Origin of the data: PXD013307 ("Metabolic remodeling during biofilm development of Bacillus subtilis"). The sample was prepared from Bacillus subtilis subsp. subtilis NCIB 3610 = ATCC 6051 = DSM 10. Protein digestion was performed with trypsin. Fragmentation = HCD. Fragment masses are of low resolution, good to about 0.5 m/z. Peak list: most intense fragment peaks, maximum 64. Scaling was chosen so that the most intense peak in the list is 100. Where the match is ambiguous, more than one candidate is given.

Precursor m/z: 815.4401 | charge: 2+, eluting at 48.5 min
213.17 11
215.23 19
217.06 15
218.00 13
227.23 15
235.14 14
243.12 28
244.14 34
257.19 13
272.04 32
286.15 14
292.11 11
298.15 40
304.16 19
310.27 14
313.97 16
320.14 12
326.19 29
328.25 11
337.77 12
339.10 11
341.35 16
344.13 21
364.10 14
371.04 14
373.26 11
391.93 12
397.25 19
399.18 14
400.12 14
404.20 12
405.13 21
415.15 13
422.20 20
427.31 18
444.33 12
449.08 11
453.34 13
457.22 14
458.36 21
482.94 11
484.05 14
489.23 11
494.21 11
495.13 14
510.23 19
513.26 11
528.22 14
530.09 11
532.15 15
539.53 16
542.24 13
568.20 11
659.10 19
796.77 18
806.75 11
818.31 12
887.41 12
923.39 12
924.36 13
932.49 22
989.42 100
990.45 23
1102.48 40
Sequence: ALLETIGDATLVEER
Confidence in the match: 99%
Molecular formula: C70H120N18O26
Calculated mass: 1628.8621 Da
Share of listed intensity explained: 30%
Backbone bonds with an ion: 7 of 14
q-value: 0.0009
Taxon: Bacillus subtilis
Precursor neutral mass: 1628.866 Da
Order not shown by the fragments: A1-L3, D8-L11, V12-E13, E14-R15
Fragment matches: b3 (298.15) | y2 (304.16) | a4 (399.18) | y3-18 (415.15) | b4 (427.31) | b5-18 (510.23) | b5 (528.22) | y4 (532.15) | y8 (932.49) | y9 (989.42) | y9+i (990.45) | y10 (1102.48)